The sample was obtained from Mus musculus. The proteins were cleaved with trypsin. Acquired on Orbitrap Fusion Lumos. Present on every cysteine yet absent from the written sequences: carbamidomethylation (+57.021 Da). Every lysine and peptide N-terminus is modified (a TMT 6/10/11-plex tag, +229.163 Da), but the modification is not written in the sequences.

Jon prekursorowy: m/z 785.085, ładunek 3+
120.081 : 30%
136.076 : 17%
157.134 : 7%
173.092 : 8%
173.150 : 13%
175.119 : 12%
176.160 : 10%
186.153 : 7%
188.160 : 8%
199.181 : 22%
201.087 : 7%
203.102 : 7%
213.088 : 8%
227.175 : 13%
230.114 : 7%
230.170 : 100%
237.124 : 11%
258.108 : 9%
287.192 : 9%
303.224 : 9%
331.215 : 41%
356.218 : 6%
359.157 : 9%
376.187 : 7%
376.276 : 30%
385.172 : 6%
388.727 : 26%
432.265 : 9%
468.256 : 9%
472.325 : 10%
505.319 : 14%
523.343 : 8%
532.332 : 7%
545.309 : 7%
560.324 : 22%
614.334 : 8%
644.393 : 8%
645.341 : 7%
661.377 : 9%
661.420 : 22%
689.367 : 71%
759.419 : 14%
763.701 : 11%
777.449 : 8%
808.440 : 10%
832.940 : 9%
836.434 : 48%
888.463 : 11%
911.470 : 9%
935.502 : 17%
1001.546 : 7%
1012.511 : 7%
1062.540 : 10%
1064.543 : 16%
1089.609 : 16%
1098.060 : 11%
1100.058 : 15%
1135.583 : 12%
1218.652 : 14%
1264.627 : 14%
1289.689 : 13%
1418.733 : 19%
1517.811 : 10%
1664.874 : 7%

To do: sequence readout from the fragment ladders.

Precursor m/z = 785.085, charge = 3+, neutral mass = 2352.233 Da.

We read the y series from the C-terminus, starting from water plus a proton (19.018):
y1 376.276: +357.258 = K(+229.16)
y2 505.319: +129.043 = E
y3 661.420: +156.101 = R
y 1089.609: +428.189 = a gap, not read here
y 1218.652: +129.043 = E
y 1289.689: +71.037 = A
y 1418.733: +129.044 = E
y 1517.811: +99.078 = V
y 1664.874: +147.063 = F
Mass difference, last y ion to MH+: 688.37 = a gap, not read here

From the N-terminus, the b series, with one proton (1.007) as its origin:
b1 331.215: +330.208 = T with the terminal +229.16
b2 432.265: +101.050 = T
b3 560.324: +128.059 = Q
b4 689.367: +129.043 = E
b5 836.434: +147.067 = F
b6 935.502: +99.068 = V
b7 1064.543: +129.041 = E
b8 1135.583: +71.040 = A
b9 1264.627: +129.044 = E

These singly charged ions give only part of the sequence: TTQEFVEAE(428.189 Da)REK.

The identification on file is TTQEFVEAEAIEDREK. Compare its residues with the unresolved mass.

- AIED: calculated 428.191, observed 428.189
Total: 2352.221 Da calculated, 2352.233 Da from the precursor.

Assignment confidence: 99%
Fragment matches:
230.170,cleaved tag
689.367,b4
836.434,b5
331.215,b1
376.276,y1
120.081,Imm-F
388.727,y4^2+
661.420,y3
560.324,b3
1418.733,y10
935.502,b6
1089.609,y7
1064.543,b7
505.319,y2
1264.627,b9
759.419,y4-NH3
1218.652,y8
1289.689,y9
1135.583,b8
888.463,y5-NH3
1517.811,y11
808.440,a5
303.224,a1
359.157,TQE internal
432.265,b2
258.108,QE internal
832.940,y12^2+
644.393,y3-NH3
173.092,EA-CO internal
201.087,EA internal
545.309,y7^2+
1664.874,y12
230.114,TQ internal
1001.546,y6-NH3
532.332,a3
376.187,EFV internal